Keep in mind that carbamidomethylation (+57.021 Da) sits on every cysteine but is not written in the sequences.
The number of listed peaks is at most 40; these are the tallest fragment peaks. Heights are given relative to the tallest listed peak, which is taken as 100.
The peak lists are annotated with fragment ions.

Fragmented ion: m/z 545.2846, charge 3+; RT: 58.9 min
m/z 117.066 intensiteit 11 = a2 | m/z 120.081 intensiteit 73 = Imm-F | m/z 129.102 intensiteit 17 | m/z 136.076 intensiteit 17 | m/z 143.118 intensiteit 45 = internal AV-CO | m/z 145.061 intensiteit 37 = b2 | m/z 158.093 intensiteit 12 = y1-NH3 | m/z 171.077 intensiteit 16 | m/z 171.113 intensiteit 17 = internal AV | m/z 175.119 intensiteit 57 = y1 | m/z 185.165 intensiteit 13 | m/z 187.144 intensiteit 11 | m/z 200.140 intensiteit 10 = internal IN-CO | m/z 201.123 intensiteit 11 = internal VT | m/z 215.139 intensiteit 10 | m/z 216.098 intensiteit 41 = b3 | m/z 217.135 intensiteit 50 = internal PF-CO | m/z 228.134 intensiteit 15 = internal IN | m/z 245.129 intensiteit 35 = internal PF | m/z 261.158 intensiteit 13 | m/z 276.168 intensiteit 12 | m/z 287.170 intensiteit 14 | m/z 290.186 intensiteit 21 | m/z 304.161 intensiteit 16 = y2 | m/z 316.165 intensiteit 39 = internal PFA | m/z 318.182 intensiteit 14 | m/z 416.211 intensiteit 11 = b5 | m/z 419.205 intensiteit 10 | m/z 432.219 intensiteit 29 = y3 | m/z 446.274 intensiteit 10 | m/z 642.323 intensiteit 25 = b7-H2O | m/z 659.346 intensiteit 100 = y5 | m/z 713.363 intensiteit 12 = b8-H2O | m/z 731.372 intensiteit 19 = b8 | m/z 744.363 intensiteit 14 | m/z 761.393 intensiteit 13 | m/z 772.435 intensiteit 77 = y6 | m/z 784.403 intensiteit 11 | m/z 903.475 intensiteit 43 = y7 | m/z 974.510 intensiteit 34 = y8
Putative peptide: SGAVTPFAMINLQER, 0.99
PTMs: none | Precursor mass error: +1.6 ppm | Backbone bonds with an ion: 10 of 14 | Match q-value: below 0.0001 | Neutral mass: 1632.832 Da

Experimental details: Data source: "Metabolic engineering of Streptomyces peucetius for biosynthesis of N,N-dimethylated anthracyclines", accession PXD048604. Species of origin: Streptomyces peucetius subsp. caesius. Digestion: trypsin. The spectra come from Q Exactive HF, and fragmentation was by HCD.